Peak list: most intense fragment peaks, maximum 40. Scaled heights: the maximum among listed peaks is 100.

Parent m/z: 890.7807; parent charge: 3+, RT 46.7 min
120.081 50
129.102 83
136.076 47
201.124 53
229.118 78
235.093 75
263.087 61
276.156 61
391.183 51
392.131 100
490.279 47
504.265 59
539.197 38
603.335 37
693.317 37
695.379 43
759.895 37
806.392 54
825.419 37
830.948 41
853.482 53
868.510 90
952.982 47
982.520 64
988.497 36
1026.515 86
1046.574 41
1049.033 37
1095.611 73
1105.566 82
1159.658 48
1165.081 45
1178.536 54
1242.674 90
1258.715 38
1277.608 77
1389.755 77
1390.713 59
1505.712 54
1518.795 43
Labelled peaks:
mz,ion
490.28,y4
1046.57,y9
1159.66,y10
1258.72,y11
1389.76,y12
695.38,y12 2+
830.95,y15 2+
952.98,y17 2+
1026.52,y18 2+
1165.08,y20 2+
229.12,b2
201.12,a2
120.08,imm(F)
136.08,imm(Y)
Proposed peptide: DLINYFDEGDVMVLNNTKVFPAR
Reliability: fairly confident
Also possible: none close
Formula: C120H184N30O37S
Share of listed intensity explained: 32%
Cleavages seen: 10 of 22
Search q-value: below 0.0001
Source protein: S-adenosylmethionine:tRNA ribosyltransferase-isomerase (queA, F0RDQ5)
Position in protein: 45-67
Organism: Cellulophaga lytica
Precursor neutral mass: 2669.320 Da
Probably co-isolated: MMEFFIEHLVLDKE/2 at m/z 890.94, with b2 263.09, y2 276.16, y3 391.18, b3 392.13, y4 504.27, b4 539.20, y5 603.34, y7 853.48, y8 982.52, y9 1095.61, b9 1178.54, y10 1242.67, b10 1277.61, b12 1505.71

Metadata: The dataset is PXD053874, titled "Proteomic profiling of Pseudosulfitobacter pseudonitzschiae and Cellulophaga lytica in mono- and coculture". Species listed for the study: Cellulophaga lytica and Pseudosulfitobacter pseudonitzschiae. Experimental condition: material: cells from agar colonies; medium: RMAR agar (1.2% agar). The protein sample was treated with trypsin for digestion. The instrument in this experiment was Orbitrap Exploris 480; ions were fragmented by HCD.